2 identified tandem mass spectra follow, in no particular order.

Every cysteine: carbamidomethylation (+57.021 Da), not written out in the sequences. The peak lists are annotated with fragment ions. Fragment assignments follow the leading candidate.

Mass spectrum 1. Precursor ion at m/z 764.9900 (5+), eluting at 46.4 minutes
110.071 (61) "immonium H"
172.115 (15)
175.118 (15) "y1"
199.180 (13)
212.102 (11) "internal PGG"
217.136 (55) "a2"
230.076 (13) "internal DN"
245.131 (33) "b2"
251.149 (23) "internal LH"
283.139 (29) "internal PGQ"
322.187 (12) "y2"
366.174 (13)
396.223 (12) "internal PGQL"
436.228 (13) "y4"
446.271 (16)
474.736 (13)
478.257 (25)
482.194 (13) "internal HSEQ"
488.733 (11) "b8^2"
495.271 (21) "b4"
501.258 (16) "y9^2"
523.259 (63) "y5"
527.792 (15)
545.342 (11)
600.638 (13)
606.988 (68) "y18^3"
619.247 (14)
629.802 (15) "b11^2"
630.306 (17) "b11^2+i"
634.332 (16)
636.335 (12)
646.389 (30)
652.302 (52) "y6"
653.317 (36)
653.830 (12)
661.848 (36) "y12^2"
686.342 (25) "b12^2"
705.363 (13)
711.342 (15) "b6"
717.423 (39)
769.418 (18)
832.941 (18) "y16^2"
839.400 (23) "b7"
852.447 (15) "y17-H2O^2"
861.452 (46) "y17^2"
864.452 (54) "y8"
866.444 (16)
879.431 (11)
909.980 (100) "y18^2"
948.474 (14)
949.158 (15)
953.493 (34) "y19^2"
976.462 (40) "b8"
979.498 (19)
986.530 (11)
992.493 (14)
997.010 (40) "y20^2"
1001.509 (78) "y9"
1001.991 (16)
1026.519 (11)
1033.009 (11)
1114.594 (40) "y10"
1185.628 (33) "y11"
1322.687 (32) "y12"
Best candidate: MLLHSEQHPGQLKDNVSSPGGATIHALHVLESGGFR selected as M+1
How sure: good, 90%
Formula: C166H263N51O51S; Source protein: Pyrroline-5-carboxylate reductase 1, mitochondrial (PYCR1, P32322); Protein's organism: Homo sapiens; Residues the ladder does not order: M1-L2, L3-H4, S5-E6, P9-Q11, K13-V16, G21-I24, V29-L30

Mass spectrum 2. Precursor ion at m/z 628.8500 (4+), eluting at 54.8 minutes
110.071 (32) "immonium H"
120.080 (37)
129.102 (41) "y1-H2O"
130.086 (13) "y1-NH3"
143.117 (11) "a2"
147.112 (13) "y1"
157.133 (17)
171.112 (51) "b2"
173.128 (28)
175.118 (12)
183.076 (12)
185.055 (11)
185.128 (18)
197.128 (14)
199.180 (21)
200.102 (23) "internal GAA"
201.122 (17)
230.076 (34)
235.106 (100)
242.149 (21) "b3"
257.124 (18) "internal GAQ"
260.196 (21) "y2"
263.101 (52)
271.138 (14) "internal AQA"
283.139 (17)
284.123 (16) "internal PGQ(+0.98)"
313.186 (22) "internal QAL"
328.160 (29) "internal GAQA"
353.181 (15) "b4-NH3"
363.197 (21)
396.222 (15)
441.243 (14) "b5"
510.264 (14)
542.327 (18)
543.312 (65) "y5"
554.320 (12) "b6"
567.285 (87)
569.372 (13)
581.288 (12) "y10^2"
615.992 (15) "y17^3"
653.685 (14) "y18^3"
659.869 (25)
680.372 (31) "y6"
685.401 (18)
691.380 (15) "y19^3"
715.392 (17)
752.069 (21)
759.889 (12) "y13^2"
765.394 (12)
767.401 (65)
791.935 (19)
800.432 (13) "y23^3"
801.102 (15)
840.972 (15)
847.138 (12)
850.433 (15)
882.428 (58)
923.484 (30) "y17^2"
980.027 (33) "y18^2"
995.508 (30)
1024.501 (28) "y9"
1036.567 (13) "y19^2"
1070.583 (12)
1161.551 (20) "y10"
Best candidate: LGAQALLGAAKMLLHSEQHPGQ(+0.98)LK
How sure: good, 90%
Formula: C111H186N32O32S; Source protein: Pyrroline-5-carboxylate reductase 1, mitochondrial (PYCR1, P32322); Protein's organism: Homo sapiens; Residues the ladder does not order: Q4-A5, G8-K11, M12-L14, S16-Q18, P20-Q22

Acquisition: Sample species: Homo sapiens. Enzyme used for proteolysis: trypsin. Fragmentation | HCD.